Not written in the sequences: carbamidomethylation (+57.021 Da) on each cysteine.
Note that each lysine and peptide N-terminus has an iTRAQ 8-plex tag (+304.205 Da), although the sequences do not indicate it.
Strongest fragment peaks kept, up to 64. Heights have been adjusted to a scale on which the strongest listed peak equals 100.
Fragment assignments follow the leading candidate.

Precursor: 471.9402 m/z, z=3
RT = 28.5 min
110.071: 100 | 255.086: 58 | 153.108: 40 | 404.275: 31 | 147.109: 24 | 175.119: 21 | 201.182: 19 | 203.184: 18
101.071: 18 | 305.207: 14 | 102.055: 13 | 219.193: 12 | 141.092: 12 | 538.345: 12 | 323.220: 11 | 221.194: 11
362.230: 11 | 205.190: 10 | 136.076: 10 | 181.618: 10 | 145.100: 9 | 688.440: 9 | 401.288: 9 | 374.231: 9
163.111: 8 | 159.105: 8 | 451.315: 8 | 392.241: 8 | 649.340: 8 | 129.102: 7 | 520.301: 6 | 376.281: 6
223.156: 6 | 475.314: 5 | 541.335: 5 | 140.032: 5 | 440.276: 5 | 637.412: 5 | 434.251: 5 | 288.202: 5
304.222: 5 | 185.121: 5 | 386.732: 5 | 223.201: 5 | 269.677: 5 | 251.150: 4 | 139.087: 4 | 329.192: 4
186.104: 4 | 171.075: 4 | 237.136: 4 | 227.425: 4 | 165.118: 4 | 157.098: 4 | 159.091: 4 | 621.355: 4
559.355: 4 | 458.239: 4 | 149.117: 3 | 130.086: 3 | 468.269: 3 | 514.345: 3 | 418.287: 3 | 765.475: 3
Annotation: 175.119 is y1 | 288.202 is y2 | 401.288 is y3 | 538.345 is y4 | 269.677 is y4++ | 637.412 is y5 | 765.475 is y6 | 392.241 is b1 | 520.301 is b2 | 649.340 is b3 | 621.355 is a3 | 101.071 is imm(Q) | 102.055 is imm(E) | 110.071 is imm(H)
Putative IDs:
#1 SQEQVHLLR | confident, 99%
Formula: C54[13C]7H104N19[15N]O18
Monoisotopic mass: 1412.8043 Da
Mass error: -3.9 ppm
Share of listed intensity explained: 31%
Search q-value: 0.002
Order taken from the database: none

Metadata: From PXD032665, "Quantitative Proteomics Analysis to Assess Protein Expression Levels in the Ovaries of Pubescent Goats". Sample origin: Capra hircus. Experimental condition: strain: Anhui white goat; material: ovary; itraq mix: prepubertal and pubertal ovaries. Digestion protease: trypsin. MS used: Q Exactive HF.